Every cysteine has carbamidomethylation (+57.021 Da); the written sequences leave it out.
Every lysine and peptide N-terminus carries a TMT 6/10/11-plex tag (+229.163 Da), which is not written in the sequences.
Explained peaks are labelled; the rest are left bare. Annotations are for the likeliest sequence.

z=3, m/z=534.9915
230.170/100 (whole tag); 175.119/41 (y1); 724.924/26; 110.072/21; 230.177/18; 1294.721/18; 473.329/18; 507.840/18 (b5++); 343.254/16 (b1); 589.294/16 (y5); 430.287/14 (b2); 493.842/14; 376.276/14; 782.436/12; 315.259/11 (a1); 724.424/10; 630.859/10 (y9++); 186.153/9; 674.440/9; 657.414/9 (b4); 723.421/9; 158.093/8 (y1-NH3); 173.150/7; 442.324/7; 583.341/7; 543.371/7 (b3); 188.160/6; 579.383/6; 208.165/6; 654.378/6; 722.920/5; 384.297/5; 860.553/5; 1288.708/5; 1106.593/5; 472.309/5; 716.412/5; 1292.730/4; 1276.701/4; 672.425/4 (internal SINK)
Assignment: LSINKPTSER (very high)
Modifications: only the fixed ones
Chemical formula: C64[13C]8H125N17[15N]2O21
Backbone bonds with an ion: 6 of 9
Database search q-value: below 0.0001
Source protein: Kinetochore protein NDC80 homolog (NDC80, O14777)
Species: Homo sapiens
Observed mass: 1601.953 Da
Residues the ladder does not order: P6-E9

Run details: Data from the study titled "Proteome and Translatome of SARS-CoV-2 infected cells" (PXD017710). The sample was taken from Homo sapiens. Recorded for this sample: run type: fraction series; material: cells; fraction: 7. Protease used: trypsin. The instrument in this experiment was Q Exactive HF; ions were fragmented by HCD.